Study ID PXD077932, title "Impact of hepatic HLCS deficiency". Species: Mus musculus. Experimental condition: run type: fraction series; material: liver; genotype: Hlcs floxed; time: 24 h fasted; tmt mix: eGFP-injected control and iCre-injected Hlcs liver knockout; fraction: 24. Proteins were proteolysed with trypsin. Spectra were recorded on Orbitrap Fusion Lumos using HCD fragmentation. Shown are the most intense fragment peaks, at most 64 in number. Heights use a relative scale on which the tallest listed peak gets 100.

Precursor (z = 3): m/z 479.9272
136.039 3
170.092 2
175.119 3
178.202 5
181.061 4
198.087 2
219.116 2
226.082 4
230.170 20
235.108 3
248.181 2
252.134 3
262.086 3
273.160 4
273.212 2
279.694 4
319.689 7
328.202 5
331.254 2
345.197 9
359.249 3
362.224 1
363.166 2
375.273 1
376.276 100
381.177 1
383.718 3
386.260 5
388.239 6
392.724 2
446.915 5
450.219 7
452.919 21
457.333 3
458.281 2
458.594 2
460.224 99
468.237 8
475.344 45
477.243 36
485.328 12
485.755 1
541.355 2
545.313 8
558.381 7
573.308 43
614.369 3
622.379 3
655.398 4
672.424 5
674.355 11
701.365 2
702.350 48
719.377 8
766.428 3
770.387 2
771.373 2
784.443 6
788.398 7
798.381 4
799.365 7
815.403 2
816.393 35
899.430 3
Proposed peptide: [TMT6plex]-DDIENM[Oxidation]VK[TMT6plex]
Chance of being right: 99%
Competing matches: none
Modifications: a TMT 6/10/11-plex tag on the N-terminus, oxidation on M6 and a TMT 6/10/11-plex tag on K8; Formula: C55[13C]8H106N12[15N]2O21S; Precursor mass error: +0.8 ppm; Intensity explained: 69%; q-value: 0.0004; Order taken from the database: none
Peaks accounted for: 230.170 -> intact tag, 262.086 -> int. NM[Oxidation], 345.197 -> b1, 359.249 -> y1-NH3, 376.276 -> y1, 457.333 -> y2-H2O, 458.594 -> p-CH4SO³⁺, 460.224 -> b2, 475.344 -> y2, 545.313 -> a3, 558.381 -> y3-CH4SO, 573.308 -> b3, 622.379 -> y3, 672.424 -> y4-CH4SO, 674.355 -> a4, 702.350 -> b4, 788.398 -> a5, 798.381 -> b5-H2O, 799.365 -> b5-NH3, 816.393 -> b5, 899.430 -> b6-CH4SO